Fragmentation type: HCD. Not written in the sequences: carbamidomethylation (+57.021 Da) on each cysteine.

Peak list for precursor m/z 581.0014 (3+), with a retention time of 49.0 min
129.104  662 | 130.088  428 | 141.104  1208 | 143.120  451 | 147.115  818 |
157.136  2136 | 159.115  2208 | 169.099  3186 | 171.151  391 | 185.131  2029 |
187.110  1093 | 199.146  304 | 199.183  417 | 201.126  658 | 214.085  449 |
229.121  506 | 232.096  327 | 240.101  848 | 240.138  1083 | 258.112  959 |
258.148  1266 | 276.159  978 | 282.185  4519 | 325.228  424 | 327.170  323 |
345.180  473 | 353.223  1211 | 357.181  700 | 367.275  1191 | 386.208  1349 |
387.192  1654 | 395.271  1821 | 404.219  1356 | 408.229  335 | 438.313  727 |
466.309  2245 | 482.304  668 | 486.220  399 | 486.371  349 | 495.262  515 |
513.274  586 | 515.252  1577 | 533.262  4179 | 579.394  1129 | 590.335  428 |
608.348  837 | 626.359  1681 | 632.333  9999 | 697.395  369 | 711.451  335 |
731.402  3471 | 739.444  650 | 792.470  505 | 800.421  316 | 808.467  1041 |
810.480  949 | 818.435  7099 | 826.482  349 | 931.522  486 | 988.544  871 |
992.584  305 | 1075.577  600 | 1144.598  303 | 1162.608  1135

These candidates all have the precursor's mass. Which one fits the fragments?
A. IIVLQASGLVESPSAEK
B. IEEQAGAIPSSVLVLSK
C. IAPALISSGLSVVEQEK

IAPALISSGLSVVEQEK, choice C.

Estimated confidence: 99%
Annotation:
147.12 y1
276.16 y2
404.22 y3
533.26 y4
632.33 y5
731.40 y6
818.44 y7
931.52 y8
988.54 y9
1075.58 y10
1162.61 y11
185.13 b2
282.19 b3
353.22 b4
466.31 b5
579.39 b6
810.48 b9
129.10 y1-H2O
130.09 y1-NH3
258.15 y2-H2O
386.21 y3-H2O
387.19 y3-NH3
515.25 y4-H2O
800.42 y7-H2O
1144.60 y11-H2O
792.47 b9-H2O
992.58 b11-H2O
157.14 a2
325.23 a4
438.31 a5
141.10 internal AP-CO
159.12 internal SV-CO
169.10 internal AP
171.15 internal VV-CO
187.11 internal SV
199.15 internal VV
201.13 internal IS
214.09 internal SSG-H2O
229.12 internal VE
232.10 internal SSG
240.10 internal EQ-H2O
240.14 internal APA
258.11 internal EQ
345.18 internal ISSG
357.18 internal VEQ
395.27 internal PALI
482.30 internal PALIS